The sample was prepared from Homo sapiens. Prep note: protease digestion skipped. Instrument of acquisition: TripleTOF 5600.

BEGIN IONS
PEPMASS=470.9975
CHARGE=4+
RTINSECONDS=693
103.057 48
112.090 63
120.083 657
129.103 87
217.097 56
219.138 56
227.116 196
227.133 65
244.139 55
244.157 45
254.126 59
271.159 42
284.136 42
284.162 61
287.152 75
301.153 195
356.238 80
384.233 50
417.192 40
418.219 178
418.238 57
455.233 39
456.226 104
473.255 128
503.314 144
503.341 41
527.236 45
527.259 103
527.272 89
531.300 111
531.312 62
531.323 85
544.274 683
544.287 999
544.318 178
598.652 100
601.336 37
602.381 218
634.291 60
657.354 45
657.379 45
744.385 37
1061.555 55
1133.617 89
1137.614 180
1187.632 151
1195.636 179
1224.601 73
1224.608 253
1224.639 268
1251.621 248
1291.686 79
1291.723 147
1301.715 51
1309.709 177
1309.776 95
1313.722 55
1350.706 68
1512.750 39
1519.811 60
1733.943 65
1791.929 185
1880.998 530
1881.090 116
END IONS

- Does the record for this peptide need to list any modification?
  Yes, it carries oxidation on M9.

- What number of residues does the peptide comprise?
  The peptide has 16 residues.

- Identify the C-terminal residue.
  Alanine, written A.

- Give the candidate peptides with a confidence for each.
  FNRLVFRGM[+15.9949]SISRPNA [very high]

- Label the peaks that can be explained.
  301.153 -> y3, 544.287 -> y5, 657.379 -> y6, 744.385 -> y7, 1251.621 -> y11, 1350.706 -> y12, 1733.943 -> y15, 418.219 -> b3, 531.300 -> b4, 1137.614 -> b9, 1224.639 -> b10, 1791.929 -> b15, 527.259 -> y5-NH3, 544.274 -> y10-NH3(2+), 1187.632 -> y11-CH4SO, 503.314 -> a4, 1880.998 -> parent, 120.083 -> immonium F

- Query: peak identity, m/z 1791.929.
  m/z 1791.929: b15, the first 15 residues (FNRLVFRGMSISRPN), charge 1+.

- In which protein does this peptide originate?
  Beta-1,4-galactosyltransferase 1 (B4GALT1, P15291), residues 318 to 333.

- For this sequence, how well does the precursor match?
  We calculate m/z 471.0033, so the error is -12.2 ppm.

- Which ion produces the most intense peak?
  m/z 544.287 represents y5, namely the last 5 residues (SRPNA), charge 1+.